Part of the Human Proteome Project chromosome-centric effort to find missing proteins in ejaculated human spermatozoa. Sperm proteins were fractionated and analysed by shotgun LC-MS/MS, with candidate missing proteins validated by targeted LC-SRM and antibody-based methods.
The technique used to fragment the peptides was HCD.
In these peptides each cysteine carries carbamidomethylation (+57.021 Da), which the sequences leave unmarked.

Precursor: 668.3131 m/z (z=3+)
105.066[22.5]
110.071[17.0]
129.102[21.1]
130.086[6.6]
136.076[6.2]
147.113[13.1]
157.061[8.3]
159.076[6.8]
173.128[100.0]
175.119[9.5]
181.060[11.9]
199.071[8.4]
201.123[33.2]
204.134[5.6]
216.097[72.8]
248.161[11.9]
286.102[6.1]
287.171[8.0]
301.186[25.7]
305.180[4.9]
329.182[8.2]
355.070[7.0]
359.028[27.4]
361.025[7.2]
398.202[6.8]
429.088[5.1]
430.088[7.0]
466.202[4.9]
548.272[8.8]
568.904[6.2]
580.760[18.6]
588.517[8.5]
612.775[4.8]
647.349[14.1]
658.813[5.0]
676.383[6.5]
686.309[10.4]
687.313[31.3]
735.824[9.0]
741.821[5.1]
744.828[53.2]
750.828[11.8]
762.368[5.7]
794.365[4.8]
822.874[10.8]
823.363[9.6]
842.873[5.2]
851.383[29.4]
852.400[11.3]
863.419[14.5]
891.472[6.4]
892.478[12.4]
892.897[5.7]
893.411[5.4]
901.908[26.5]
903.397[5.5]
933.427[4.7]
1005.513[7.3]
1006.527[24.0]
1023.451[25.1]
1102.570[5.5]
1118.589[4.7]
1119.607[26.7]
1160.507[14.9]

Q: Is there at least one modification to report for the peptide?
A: Yes. Modification list: deamidation on N7.

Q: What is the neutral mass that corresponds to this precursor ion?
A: Using (m/z − 1.00728) × 3, the mass is 2001.917 Da.

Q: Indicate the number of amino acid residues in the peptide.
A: 20 residues long.

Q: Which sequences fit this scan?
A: SLTGGVN(+0.98)GGVHCTDVTNASR (confidence 0.99)

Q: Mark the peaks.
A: y1 at 175.12, y5 at 548.27, y6 at 647.35, y7 at 762.37, y8 at 863.42, y9 at 1023.45, y10 at 1160.51, y10^2 at 580.76, y12^2 at 658.81, y13^2 at 687.31, y14^2 at 744.83, y15^2 at 794.37, y16^2 at 822.87, y17^2 at 851.38, y18^2 at 901.91, b2 at 201.12, y14-H2O^2 at 735.82, y17-NH3^2 at 842.87, y18-H2O^2 at 892.90, b5-H2O at 398.20, b13-NH3^2 at 612.78, a2 at 173.13, int. TG at 159.08, int. TN at 216.10, int. LTGG at 329.18, imm(H) at 110.07

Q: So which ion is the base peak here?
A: The annotation at m/z 173.128 is a2, which stands for the first 2 residues (SL), charge 1+, minus CO.

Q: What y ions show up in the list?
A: y1, y5, y6, y7, y8, y9, y10, y12, y13, y14, y15, y16, y17 and y18.